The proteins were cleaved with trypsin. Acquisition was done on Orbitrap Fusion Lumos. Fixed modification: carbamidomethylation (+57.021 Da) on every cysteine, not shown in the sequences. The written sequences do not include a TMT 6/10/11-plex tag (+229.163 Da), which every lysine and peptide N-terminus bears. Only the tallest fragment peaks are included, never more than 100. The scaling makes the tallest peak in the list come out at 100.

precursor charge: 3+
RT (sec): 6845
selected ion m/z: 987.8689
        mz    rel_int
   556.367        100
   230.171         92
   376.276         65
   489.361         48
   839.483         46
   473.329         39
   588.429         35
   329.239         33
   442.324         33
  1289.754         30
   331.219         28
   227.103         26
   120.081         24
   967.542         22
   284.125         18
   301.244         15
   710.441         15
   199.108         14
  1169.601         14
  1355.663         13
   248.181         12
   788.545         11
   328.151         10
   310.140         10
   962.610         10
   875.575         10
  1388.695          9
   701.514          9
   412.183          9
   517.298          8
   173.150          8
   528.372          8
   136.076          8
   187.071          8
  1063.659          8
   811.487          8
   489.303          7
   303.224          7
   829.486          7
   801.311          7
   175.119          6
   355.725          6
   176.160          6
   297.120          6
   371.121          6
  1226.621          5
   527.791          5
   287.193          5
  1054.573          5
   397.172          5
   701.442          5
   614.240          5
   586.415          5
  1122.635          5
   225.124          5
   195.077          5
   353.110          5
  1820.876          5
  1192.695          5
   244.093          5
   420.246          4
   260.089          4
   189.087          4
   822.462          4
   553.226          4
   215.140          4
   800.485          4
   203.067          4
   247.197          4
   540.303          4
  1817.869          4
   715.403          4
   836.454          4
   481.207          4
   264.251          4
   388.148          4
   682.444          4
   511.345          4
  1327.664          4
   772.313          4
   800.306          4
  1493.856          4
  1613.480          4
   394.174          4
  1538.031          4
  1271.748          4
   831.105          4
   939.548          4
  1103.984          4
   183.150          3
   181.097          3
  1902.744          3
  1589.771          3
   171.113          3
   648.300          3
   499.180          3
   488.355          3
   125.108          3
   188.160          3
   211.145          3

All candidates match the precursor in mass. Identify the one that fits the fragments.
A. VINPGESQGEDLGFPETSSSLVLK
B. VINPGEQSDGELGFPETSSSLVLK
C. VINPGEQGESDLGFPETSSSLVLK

Option B.

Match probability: 0.99
Matched peaks: 120.081: F immonium, 171.113: internal LG, 187.071: internal GE, 189.087: internal TS, 199.108: internal PE-CO, 203.067: internal SD, 227.103: internal PE, 230.171: intact tag, 260.089: internal SDG, 284.125: internal PGE, 301.244: a1, 310.140: internal PET-H2O, 328.151: internal PET, 329.239: b1, 376.276: y1, 388.148: internal QSDG, 412.183: internal PGEQ, 442.324: b2, 489.361: y2, 528.372: a3, 556.367: b3, 588.429: y3, 614.240: internal PGEQSD, 682.444: a5, 701.514: y4, 710.441: b5, 788.545: y5, 811.487: a6, 822.462: b6-NH3, 839.483: b6, 875.575: y6, 939.548: a7, 962.610: y7, 967.542: b7, 1054.573: b8, 1063.659: y8, 1169.601: b9, 1192.695: y9, 1226.621: b10, 1271.748: y10-H2O, 1289.754: y10, 1327.664: a11, 1355.663: b11, 1493.856: y12